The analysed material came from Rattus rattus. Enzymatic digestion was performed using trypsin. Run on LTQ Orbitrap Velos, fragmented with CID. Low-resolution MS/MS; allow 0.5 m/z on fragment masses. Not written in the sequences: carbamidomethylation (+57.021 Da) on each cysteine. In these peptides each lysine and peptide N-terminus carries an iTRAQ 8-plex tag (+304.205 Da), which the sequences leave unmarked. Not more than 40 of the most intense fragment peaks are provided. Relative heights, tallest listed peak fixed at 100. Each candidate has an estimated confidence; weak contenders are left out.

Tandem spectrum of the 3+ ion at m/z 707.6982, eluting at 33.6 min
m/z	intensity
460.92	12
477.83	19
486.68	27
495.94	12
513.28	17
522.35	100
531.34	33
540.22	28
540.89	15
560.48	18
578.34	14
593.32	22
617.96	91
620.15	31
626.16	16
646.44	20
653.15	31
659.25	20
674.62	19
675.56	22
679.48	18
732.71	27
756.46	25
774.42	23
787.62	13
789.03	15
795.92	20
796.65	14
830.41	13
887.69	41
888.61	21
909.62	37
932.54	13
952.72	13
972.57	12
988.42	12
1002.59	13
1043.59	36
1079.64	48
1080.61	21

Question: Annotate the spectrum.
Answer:
b5²⁺: 460.92
y4-H2O: 513.28
y4: 531.34
b7²⁺: 560.48
b8²⁺: 617.96
y5: 646.44
b9²⁺: 674.62
y6-H2O: 756.46
y6: 774.42
b11²⁺: 795.92
y7: 887.69
y7 isotope: 888.61
y8: 1002.59

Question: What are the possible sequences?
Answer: QRTTEAQDLQDEVQR
Estimated confidence: 0.99

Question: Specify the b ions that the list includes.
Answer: b5, b7, b8, b9 and b11.

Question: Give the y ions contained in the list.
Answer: y4, y5, y6, y7 and y8.